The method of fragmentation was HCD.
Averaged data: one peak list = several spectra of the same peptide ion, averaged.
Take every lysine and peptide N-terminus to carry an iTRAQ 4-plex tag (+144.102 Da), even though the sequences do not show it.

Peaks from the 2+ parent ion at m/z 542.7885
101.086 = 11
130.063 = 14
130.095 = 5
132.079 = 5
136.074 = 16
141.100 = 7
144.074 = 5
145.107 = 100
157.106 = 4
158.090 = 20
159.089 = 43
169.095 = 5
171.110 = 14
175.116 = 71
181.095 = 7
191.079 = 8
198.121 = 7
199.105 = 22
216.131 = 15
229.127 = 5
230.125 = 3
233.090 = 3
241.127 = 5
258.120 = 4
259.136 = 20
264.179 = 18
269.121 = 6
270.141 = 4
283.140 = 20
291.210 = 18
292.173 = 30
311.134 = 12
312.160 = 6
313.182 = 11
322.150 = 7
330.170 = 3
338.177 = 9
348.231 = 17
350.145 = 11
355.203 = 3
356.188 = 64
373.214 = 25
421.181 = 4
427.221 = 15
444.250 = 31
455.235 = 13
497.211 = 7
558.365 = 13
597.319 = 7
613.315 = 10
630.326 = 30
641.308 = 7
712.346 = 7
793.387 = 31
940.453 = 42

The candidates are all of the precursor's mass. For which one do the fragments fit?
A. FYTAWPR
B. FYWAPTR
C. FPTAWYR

B: FYWAPTR.

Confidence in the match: confident, 99%
Interpreted peaks: 136.074 (Y immonium); 141.100 (internal AP-CO); 145.107 (whole tag); 157.106 (y1-H2O); 158.090 (y1-NH3); 159.089 (W immonium); 169.095 (internal AP); 171.110 (internal PT-CO); 175.116 (y1); 181.095 (internal PT-H2O); 199.105 (internal PT); 230.125 (internal WA-CO); 258.120 (internal WA); 259.136 (y2-NH3); 264.179 (a1); 270.141 (internal APT); 292.173 (b1); 322.150 (internal YW-CO); 350.145 (internal YW); 355.203 (y3-H2O); 356.188 (y3-NH3); 373.214 (y3); 421.181 (internal YWA); 427.221 (y4-NH3); 444.250 (y4); 455.235 (b2); 613.315 (a3); 630.326 (y5); 641.308 (b3); 712.346 (b4); 793.387 (y6)